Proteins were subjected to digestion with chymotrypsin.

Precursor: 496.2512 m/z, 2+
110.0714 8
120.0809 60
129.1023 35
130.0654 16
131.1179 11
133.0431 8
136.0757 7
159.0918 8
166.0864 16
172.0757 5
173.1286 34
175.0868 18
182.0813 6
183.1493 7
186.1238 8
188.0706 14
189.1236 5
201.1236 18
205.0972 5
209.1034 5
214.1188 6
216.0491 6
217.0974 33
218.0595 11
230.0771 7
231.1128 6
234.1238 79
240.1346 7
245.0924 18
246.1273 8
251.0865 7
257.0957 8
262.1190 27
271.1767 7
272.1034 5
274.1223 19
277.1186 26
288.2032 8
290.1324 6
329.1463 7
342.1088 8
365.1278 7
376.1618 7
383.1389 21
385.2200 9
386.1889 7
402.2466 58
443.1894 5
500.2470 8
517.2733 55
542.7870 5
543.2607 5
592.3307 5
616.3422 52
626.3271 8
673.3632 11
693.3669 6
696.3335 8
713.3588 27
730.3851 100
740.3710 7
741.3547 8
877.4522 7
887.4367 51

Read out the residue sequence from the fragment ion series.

With m/z 496.2512 and charge 2+, the precursor has a neutral mass of 990.488 Da.

The y ions, taken from the C-terminus, build up from water plus a proton (19.018):
y2 288.2032: +269.1854 = perhaps L/I + R (order unknown)
y3 402.2466: +114.0434 = N
y4 517.2733: +115.0267 = D
y5 616.3422: +99.0689 = V
y6 730.3851: +114.0429 = N
y7 877.4522: +147.0671 = F
From the last y ion to the intact peptide (MH+): 114.04 = N

Reading from the N-terminal end, the b series starts at a proton (1.007):
b2 262.1190: +261.1117 = perhaps F + N (order unknown)
b3 376.1618: +114.0428 = N

So far the sequence reads NFNVDN[269.1854], with masses in place of the unread parts.

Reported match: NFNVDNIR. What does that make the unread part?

Gap 269.1854 -> IR (269.185)
Its calculated mass is 990.488 Da, and the precursor gives 990.488.

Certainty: 99%
Assignments: 288.2032 is y2, 402.2466 is y3, 517.2733 is y4, 616.3422 is y5, 730.3851 is y6, 877.4522 is y7, 262.1190 is b2, 376.1618 is b3, 271.1767 is y2-NH3, 385.2200 is y3-NH3, 500.2470 is y4-NH3, 713.3588 is y6-NH3, 245.0924 is b2-NH3, 234.1238 is a2, 186.1238 is internal NV-CO, 214.1188 is internal NV, 230.0771 is internal DN, 329.1463 is internal NVD, 443.1894 is internal NVDN, 120.0809 is imm(F)